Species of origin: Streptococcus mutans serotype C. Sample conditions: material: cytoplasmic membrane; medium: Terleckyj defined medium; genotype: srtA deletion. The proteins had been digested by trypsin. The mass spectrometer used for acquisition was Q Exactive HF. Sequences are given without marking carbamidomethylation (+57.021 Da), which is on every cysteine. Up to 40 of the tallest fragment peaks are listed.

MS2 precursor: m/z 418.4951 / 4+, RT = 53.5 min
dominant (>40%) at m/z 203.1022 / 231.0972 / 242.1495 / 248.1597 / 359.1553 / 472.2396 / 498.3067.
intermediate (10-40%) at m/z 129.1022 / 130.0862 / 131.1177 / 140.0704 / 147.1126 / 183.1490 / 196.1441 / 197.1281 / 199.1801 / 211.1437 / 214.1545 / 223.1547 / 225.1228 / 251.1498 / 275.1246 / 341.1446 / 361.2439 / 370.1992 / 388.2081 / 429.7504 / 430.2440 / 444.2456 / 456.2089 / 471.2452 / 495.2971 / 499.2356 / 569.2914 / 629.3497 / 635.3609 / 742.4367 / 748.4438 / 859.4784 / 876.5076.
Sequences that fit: {"TEQLPLLQLHHITK": 0.99}
Theoretical neutral mass: 1669.9515 Da
Intensity explained: 82%
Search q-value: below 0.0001
Observed mass: 1669.951 Da
Order taken from the database: T1-E2
Peak assignments: 129.1022 -> y1-H2O, 130.0862 -> y1-NH3, 147.1126 -> y1, 183.1490 -> LP-CO internal, 203.1022 -> a2, 211.1437 -> LP internal, 214.1545 -> QL-CO internal, 223.1547 -> LH-CO internal, 231.0972 -> b2, 242.1495 -> QL internal, 248.1597 -> y2, 251.1498 -> LH internal, 275.1246 -> HH internal, 341.1446 -> b3-H2O, 359.1553 -> b3, 361.2439 -> y3, 388.2081 -> LHH internal, 429.7504 -> y7-H2O++, 430.2440 -> y7-NH3++, 444.2456 -> a4, 472.2396 -> b4, 495.2971 -> y8++, 498.3067 -> y4, 569.2914 -> b5, 635.3609 -> y5, 748.4438 -> y6, 859.4784 -> y7-NH3, 876.5076 -> y7